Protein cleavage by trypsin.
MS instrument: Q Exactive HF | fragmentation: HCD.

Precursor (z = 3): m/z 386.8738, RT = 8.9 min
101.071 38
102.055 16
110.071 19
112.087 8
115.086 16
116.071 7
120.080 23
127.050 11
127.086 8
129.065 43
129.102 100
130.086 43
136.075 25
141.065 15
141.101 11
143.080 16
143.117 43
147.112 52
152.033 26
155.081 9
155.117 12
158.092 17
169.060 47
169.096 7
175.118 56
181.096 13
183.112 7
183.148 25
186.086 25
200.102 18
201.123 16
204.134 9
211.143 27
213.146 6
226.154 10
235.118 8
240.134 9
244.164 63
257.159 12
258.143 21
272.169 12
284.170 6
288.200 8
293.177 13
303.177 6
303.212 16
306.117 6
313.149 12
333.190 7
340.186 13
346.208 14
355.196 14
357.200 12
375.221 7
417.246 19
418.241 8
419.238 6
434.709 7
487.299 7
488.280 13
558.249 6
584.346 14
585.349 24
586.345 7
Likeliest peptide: [+57.0215]-KADDALAAAQK (tentative, 45%); alternatively K[+57.0215]ADDALAAAQK (speculative, 10%); alternatively KADD[+57.0215]ALAAAQK (speculative, 5%); alternatively KAD[+57.0215]DALAAAQK (speculative, 5%)
Observed mass: 1157.600 Da
Matched peaks under the best match: y1 (147.112) | y3 (346.208) | y4 (417.246) | y5 (488.280) | b2 (257.159) | b5 (558.249) | y1-H2O (129.102) | y1-NH3 (130.086) | y2-NH3 (258.143) | b2-NH3 (240.134) | b2-H2O++ (120.080) | imm Q (101.071)